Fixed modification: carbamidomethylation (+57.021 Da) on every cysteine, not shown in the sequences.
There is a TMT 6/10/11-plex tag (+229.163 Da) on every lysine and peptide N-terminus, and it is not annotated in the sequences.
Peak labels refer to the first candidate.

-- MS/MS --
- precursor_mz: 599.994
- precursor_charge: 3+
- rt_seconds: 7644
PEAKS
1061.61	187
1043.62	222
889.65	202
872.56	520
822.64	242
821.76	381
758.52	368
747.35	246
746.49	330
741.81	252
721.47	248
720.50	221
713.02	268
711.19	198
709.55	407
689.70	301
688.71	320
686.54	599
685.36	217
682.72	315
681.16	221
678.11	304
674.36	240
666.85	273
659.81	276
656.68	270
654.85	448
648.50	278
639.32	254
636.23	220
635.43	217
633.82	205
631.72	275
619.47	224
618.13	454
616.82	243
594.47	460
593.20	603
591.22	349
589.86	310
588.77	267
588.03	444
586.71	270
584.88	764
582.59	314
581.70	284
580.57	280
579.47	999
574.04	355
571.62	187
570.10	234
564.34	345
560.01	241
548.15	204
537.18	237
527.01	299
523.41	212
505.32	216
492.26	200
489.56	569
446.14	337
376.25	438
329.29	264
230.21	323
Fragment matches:
| m/z | ion |
|---|---|
| 564.34 | y4 |
| 758.52 | y6 +GH |
| 889.65 | y7 +M |
| 527.01 | y8(2+) +Y |
| 591.22 | y9(2+) +Q |
| 505.32 | b2 +FQ |
| 746.49 | b4 +LQ |
| 618.13 | b8(2+) |
Best hit: FQLQYMGHYLIR [high, 95%]
Mods: only the fixed ones
Theoretical neutral mass: 1796.9599 Da
Matched intensity: 13%
Neutral mass: 1796.960 Da
Stretches of unproven order: F1-Q2, G7-H8, Y9-R12

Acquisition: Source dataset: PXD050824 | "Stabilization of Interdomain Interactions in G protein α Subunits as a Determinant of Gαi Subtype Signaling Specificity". Organism(s): Homo sapiens. On-bead tryptic digestion of proximity-labeled proteins, TMT 11-plex labeling, high-pH reversed-phase fractionation into eight fractions; nanoLC C18 50 cm, Orbitrap Fusion with multinotch SPS-MS3 quantitation. Protein cleavage by trypsin. MS2 spectra: CID, acquired on Orbitrap Fusion. Fragment m/z values are accurate only to about 0.5.